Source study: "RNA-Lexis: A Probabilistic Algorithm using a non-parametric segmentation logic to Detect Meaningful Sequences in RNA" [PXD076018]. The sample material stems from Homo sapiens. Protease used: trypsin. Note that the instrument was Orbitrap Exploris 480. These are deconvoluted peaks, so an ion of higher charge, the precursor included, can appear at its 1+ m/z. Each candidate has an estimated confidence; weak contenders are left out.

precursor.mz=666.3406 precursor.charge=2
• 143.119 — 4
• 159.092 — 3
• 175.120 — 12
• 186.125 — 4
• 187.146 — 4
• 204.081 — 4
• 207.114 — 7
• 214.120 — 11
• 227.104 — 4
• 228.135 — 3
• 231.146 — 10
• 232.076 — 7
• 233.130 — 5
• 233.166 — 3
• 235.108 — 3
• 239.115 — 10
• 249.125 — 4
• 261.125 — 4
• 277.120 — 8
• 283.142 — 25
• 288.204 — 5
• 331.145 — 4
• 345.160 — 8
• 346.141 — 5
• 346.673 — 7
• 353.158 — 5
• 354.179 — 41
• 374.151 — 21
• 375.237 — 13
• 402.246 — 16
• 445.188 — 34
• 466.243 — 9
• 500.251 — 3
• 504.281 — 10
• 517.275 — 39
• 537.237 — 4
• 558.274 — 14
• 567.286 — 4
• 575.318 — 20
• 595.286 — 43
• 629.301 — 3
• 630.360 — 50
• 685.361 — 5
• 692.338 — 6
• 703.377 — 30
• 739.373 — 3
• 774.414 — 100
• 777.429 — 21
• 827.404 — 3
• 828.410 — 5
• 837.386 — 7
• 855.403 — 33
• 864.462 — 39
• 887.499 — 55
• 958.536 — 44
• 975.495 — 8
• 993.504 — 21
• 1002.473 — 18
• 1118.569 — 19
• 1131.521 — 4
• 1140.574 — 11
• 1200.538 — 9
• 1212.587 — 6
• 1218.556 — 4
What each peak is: 175.120 y1 | 288.204 y2 | 375.237 y3 | 504.281 y4 | 575.318 y5 | 703.377 y6 | 774.414 y7 | 887.499 y8 | 958.536 y9 | 1118.569 y10 | 214.120 b2 | 374.151 b3 | 445.188 b4 | 558.274 b5 | 828.410 b8 | 685.361 y6-H2O | 186.125 a2 | 204.081 internal C(cam)A-CO | 232.076 internal C(cam)A | 345.160 internal LC(cam)A
Interpretation: (carb)-GLC(cam)AIAQAESLR [85%]
Mods: carbamylation on the N-terminus and carbamidomethylation on C3 | Elemental formula: C54H94N18O19S | Mass error: +0.2 ppm | Explained intensity: 45% | Bond coverage: 10 of 11 | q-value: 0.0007 | Protein: Small ribosomal subunit protein uS3 (RPS3, P23396) | Location: 95-106 | Residues the ladder does not order: G1-L2